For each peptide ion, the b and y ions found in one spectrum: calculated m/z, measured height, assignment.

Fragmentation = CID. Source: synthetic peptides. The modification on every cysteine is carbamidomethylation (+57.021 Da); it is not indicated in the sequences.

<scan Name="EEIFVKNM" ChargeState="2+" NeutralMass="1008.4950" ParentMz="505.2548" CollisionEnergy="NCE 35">
<masses>860.451 751.417 746.408 638.333 618.313 519.245 491.265 440.733 430.729 392.196 376.212 373.708 372.177 319.670 264.101 259.092 150.058</masses>
<heights>10 11 5 26 8 1 32 2 14 100 5 2 6 1 6 8 7</heights>
<label>"b7+" "y6+" "b6+" "y5+" "b5+" "b4+" "y4+" "y7++" "b7++" "y3+" "y6++" "b6++" "b3+" "y5++" "y2+" "b2+" "y1+"</label>
</scan>

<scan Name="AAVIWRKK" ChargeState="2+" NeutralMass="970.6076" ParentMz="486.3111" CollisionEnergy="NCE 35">
<masses>829.541 825.509 730.472 697.414 617.388 541.313 450.793 431.309 415.274 413.258 365.740 355.234 309.198 275.208 242.150 147.113 143.081</masses>
<heights>11 65 64 12 84 5 29 14 100 8 39 10 2 7 59 15 2</heights>
<label>"y6+" "b7+" "y5+" "b6+" "y4+" "b5+" "y7++" "y3+" "y6++" "b7++" "y5++" "b4+" "y4++" "y2+" "b3+" "y1+" "b2+"</label>
</scan>

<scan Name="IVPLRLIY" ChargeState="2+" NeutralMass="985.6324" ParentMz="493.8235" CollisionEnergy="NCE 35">
<masses>805.566 774.487 437.281 403.287 387.747 213.160 182.081</masses>
<heights>6 36 1 6 100 12 3</heights>
<label>"b7+" "y6+" "y7++" "b7++" "y6++" "b2+" "y1+"</label>
</scan>

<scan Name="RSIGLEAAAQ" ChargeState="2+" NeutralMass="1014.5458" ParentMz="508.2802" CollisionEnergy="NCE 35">
<masses>869.484 859.452 798.447 772.420 727.410 659.336 656.373 602.314 527.330 489.230 435.246 414.246 399.727 364.208 360.188 357.224 289.151 244.140 218.114 147.076</masses>
<heights>100 3 56 2 20 3 20 2 19 38 23 2 23 2 10 3 7 1 21 8</heights>
<label>"b9+" "y9+" "b8+" "y8+" "b7+" "y7+" "b6+" "y6+" "b5+" "y5+" "b9++" "b4+" "b8++" "b7++" "y4+" "b3+" "y3+" "b2+" "y2+" "y1+"</label>
</scan>

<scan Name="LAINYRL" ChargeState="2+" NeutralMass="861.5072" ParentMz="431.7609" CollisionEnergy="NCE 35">
<masses>749.430 731.420 678.393 565.309 451.266 412.255 375.219 366.214 339.700 298.213 288.203 185.128 132.102</masses>
<heights>14 6 100 59 17 6 5 11 40 10 4 38 2</heights>
<label>"y6+" "b6+" "y5+" "y4+" "y3+" "b4+" "y6++" "b6++" "y5++" "b3+" "y2+" "b2+" "y1+"</label>
</scan>

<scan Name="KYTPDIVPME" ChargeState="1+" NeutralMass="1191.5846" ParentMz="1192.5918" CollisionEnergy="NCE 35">
<masses>1064.497 1045.539 914.498 901.434 817.445 800.386 718.377 605.293 475.222 393.213 376.154</masses>
<heights>2 16 2 3 100 13 9 10 1 2 4</heights>
<label>"y9+" "b9+" "b8+" "y8+" "b7+" "y7+" "b6+" "b5+" "y4+" "b3+" "y3+"</label>
</scan>

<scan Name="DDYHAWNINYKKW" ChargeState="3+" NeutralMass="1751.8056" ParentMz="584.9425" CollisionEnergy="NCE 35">
<masses>1292.533 1151.600 1129.470 1015.427 965.520 902.343 851.477 819.397 788.300 774.865 761.883 738.393 710.818 680.352 646.770 624.350 611.822 602.221 576.303 565.239 531.183 508.217 461.287 451.675 426.242 394.124 369.700 333.192 312.679 301.614 231.061 205.097</masses>
<heights>2 1 2 5 6 22 6 5 10 12 13 39 3 26 5 13 25 9 18 13 18 100 9 6 11 10 14 8 2 7 3 5</heights>
<label>"b10+" "y8+" "b9+" "b8+" "y7+" "b7+" "y6+" "y12++" "b6+" "b12++" "y11++" "y5+" "b11++" "y10++" "b10++" "y4+" "y9++" "b5+" "y8++" "b9++" "b4+" "b8++" "y3+" "b7++" "y6++" "b3+" "y5++" "y2+" "y4++" "b5++" "b2+" "y1+"</label>
</scan>

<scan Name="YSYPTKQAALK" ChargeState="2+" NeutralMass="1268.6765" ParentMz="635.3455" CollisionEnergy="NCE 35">
<masses>1123.578 1106.620 1019.588 1010.494 939.457 868.420 856.525 759.472 658.425 562.293 553.814 530.330 511.219 510.298 434.714 428.766 414.166 402.271 380.240 331.234 260.197 251.103</masses>
<heights>10 2 8 9 2 2 100 11 5 1 19 5 12 56 1 37 1 3 2 3 4 4</heights>
<label>"b10+" "y10+" "y9+" "b9+" "b8+" "b7+" "y8+" "y7+" "y6+" "b10++" "y10++" "y5+" "b4+" "y9++" "b7++" "y8++" "b3+" "y4+" "y7++" "y3+" "y2+" "b2+"</label>
</scan>

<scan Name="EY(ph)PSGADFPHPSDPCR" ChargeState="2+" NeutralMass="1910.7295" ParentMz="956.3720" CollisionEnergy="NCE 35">
<masses>1480.542 1112.494 965.426 947.318 891.851 869.316 800.250 770.336 731.314 432.202</masses>
<heights>1 12 4 100 2 1 2 8 5 17</heights>
<label>"b13+" "y9+" "y8+" "b8+" "y15++" "b15++" "b7+" "y14++" "y6+" "y3+"</label>
</scan>

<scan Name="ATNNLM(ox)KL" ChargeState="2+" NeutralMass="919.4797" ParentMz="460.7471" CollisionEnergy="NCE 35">
<masses>789.392 748.402 661.297 634.359 520.316 514.262 425.229 407.232 401.178 395.200 374.705 260.197 173.092</masses>
<heights>31 100 62 42 27 35 58 58 19 27 38 81 31</heights>
<label>"b7+" "y6+" "b6+" "y5+" "y4+" "b5+" "y7++" "y3+" "b4+" "b7++" "y6++" "y2+" "b2+"</label>
</scan>

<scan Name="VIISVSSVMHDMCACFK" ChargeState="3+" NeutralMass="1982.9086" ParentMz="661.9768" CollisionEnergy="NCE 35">
<masses>942.927 886.385 829.843 786.327 736.793 693.277 650.325 649.761 600.227 599.376 527.292 512.344 326.244 213.160</masses>
<heights>2 100 29 6 20 4 5 3 4 2 2 2 2 5</heights>
<label>"y16++" "y15++" "y14++" "y13++" "y12++" "y11++" "b12++" "y10++" "y9++" "b6+" "b10++" "b5+" "b3+" "b2+"</label>
</scan>

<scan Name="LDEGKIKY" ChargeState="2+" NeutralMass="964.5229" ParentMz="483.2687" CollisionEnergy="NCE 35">
<masses>852.446 784.456 737.419 656.361 608.377 551.355 543.277 426.727 423.260 415.182 392.732 369.213 358.161 328.684 310.176 304.692 229.118 182.081</masses>
<heights>39 100 93 44 54 6 20 73 19 5 45 60 15 38 25 3 67 70</heights>
<label>"y7+" "b7+" "y6+" "b6+" "y5+" "y4+" "b5+" "y7++" "y3+" "b4+" "b7++" "y6++" "b3+" "b6++" "y2+" "y5++" "b2+" "y1+"</label>
</scan>

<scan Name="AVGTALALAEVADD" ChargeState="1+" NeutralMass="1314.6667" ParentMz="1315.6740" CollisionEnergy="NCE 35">
<masses>1182.636 1145.568 1067.609 996.572 987.499 916.462 897.504 803.378 768.461 732.341 697.424 584.340 513.303</masses>
<heights>63 7 55 100 2 4 69 4 23 7 19 6 3</heights>
<label>"b13+" "y12+" "b12+" "b11+" "y10+" "y9+" "b10+" "y8+" "b9+" "y7+" "b8+" "b7+" "b6+"</label>
</scan>

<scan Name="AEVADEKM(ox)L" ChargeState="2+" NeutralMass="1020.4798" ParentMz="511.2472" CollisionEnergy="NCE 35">
<masses>890.392 821.407 743.357 722.339 651.302 615.262 536.275 486.219 475.729 445.700 411.207 407.232 372.182 371.193 326.155 300.155 279.137 201.087</masses>
<heights>28 94 32 100 61 13 21 17 3 50 33 15 4 27 3 44 13 63</heights>
<label>"b8+" "y7+" "b7+" "y6+" "y5+" "b6+" "y4+" "b5+" "y8++" "b8++" "y7++" "y3+" "b7++" "b4+" "y5++" "b3+" "y2+" "b2+"</label>
</scan>